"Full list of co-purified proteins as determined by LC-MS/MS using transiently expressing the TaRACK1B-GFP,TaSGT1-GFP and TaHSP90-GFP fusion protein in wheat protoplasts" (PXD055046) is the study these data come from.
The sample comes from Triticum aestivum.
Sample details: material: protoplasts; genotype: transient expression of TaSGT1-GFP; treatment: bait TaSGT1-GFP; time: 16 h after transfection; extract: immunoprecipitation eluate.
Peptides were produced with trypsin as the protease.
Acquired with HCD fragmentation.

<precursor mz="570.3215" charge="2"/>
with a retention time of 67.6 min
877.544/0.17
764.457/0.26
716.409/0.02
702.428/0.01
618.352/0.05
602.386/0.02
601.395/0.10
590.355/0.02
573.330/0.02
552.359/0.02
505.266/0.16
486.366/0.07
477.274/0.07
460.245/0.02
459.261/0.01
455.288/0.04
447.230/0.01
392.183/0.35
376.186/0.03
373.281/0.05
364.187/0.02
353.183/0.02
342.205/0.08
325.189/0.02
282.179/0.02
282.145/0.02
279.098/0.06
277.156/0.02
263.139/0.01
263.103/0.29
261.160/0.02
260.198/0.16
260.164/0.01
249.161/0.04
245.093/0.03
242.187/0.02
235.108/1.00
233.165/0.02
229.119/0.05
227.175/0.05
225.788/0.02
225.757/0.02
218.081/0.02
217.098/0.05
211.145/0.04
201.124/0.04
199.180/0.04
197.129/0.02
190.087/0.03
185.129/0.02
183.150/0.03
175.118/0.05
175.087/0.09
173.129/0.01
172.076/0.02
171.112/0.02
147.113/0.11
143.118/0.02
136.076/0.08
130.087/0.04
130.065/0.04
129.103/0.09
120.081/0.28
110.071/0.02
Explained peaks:
- a2, 235.11
- internal LYD, 392.18
- b2, 263.10
- imm F, 120.08
- y6, 764.46
- y7, 877.54
- internal LYDL, 505.27
- y2, 260.20
- y1, 147.11
- y5, 601.40
- y1-H2O, 129.10
- imm Y, 136.08
- internal DLI, 342.21
- y4, 486.37
- internal YD, 279.10
- y3, 373.28
- internal DL, 229.12
- internal LI, 227.18
- y1-NH3, 130.09
- internal DLIL, 455.29
- internal LY-CO, 249.16
- internal LI-CO, 199.18
- internal DL-CO, 201.12
- b2-H2O, 245.09
- b3, 376.19
- y2-H2O, 242.19
- internal FL-CO, 233.17
- internal FL, 261.16
- internal LY, 277.16
Top candidate: DFLYDLILK
Match probability: 0.99
PTMs: none
Chemical formula: C56H86N10O15
Theoretical neutral mass: 1138.6274 Da
Cleavages seen: 7 of 8
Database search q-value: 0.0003
Stretches of unproven order: D1-F2